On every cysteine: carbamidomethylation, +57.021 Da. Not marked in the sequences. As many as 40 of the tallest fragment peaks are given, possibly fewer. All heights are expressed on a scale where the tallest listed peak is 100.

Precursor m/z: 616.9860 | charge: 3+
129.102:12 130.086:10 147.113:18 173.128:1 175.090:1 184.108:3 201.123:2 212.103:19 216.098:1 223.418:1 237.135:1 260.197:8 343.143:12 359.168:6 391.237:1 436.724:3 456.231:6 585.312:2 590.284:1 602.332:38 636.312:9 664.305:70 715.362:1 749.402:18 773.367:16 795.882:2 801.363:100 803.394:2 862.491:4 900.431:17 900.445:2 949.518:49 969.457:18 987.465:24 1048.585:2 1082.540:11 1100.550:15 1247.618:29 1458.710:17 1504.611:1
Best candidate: RTGYGEHVSIFPNMLK
Confidence in the match: almost certain
Could also be: nothing close
Mods: none
Elemental formula: C83H129N23O23S
Precursor error: +0.5 ppm
Explained intensity: 97%
Backbone bonds with an ion: 9 of 15
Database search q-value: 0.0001
Species: Nitrososphaera viennensis
Measured neutral mass: 1847.936 Da
Peak annotations: 801.363 is b7 | 664.305 is b6 | 949.518 is y8 | 602.332 is y5 | 1247.618 is b11 | 987.465 is b9 | 212.103 is internal PN | 749.402 is y6 | 147.113 is y1 | 969.457 is b9-18 | 900.431 is b8 | 1458.710 is b13 | 773.367 is a7 | 1100.550 is b10 | 343.143 is internal PNM | 129.102 is y1-18 | 1082.540 is b10-18 | 130.086 is y1-17 | 636.312 is a6 | 260.197 is y2 | 359.168 is internal FPN | 456.231 is internal PNML | 862.491 is y7 | 184.108 is internal PN-28 | 1048.585 is y9 | 585.312 is y5-17 | 201.123 is internal SI | 173.128 is internal SI-28 | 391.237 is y3 | 237.135 is internal HV

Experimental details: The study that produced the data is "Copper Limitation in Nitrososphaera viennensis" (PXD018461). Taxon: Nitrososphaera viennensis EN76. Experimental condition: strain: EN76; material: cells; treatment: copper limitation (TETA chelator); time: 13 days; extract: TRIzol protein extract. The digesting enzyme was trypsin. Recorded on Q Exactive Plus. Where isotope peaks gave a fragment's charge, it was converted to its singly charged m/z.